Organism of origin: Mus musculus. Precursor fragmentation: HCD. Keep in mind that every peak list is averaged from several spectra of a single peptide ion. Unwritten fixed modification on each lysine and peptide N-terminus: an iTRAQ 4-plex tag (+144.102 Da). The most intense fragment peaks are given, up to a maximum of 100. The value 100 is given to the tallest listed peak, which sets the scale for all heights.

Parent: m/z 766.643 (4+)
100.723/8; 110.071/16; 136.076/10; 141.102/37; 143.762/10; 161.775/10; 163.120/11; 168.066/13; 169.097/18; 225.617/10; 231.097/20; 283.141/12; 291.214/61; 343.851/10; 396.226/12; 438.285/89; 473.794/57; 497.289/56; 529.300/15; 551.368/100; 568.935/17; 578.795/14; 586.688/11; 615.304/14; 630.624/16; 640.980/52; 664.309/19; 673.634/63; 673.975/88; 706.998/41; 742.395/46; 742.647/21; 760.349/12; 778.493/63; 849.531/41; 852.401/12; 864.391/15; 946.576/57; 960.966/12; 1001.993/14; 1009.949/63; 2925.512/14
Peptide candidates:
#1 RSSPVPRS(+79.97)PDREDGEEVPAGGILFK - 0.60
#2 RSS(+79.97)PVPRSPDREDGEEVPAGGILFK - 0.25
#3 RS(+79.97)SPVPRSPDREDGEEVPAGGILFK - 0.05
Protein match: Synemin (Synm, Q70IV5) | Residues: 1042-1066 | Taxon: Mus musculus
Annotation, taking the likeliest candidate: 291.21 = y1 | 438.29 = y2 | 551.37 = y3 | 778.49 = y6 | 849.53 = y7 | 946.58 = y8 | 473.79 = y8++ | 852.40 = b13++ | 630.62 = b15+++ | 1009.95 = b16++ | 673.63 = b16+++ | 497.29 = b8-H3PO4++ | 960.97 = b16-H3PO4++ | 141.10 = int(PA-CO) | 169.10 = int(PA) | 283.14 = int(PAGG) | 396.23 = int(PAGGI) | 673.98 = b16+++ iso1